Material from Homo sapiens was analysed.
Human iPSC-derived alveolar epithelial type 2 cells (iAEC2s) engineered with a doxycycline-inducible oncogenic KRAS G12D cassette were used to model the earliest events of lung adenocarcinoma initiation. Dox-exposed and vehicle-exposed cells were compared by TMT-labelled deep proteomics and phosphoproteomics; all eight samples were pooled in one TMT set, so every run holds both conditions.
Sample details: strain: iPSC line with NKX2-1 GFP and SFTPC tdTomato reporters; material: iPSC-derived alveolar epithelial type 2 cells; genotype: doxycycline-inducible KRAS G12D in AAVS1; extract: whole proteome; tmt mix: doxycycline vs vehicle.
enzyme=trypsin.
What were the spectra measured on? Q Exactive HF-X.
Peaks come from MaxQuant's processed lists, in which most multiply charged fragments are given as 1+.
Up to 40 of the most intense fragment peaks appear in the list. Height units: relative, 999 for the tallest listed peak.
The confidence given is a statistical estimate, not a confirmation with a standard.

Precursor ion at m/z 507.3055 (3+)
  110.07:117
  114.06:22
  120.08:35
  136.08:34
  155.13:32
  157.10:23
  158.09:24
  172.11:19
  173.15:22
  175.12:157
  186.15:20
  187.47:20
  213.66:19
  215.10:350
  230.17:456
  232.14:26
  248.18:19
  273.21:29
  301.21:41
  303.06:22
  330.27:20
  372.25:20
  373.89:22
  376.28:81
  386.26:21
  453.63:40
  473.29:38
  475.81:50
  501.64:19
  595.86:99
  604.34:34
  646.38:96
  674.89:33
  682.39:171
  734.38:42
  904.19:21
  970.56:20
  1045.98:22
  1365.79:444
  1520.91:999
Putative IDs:
1. [+229.1629]-AATMEVK[+229.1629]VGR, 0.90
Modifications: a TMT 6/10/11-plex tag on the N-terminus and a TMT 6/10/11-plex tag on K7; Explained intensity: 22%; Protein's organism: Homo sapiens
Identified fragments: y1+ at 175.12 | y2+ at 232.14 | b1+ at 301.21 | b2+ at 372.25 | b3+ at 473.29 | b4+ at 604.34 | y1-NH3+ at 158.09 | a1+ at 273.21 | tag ion at 230.17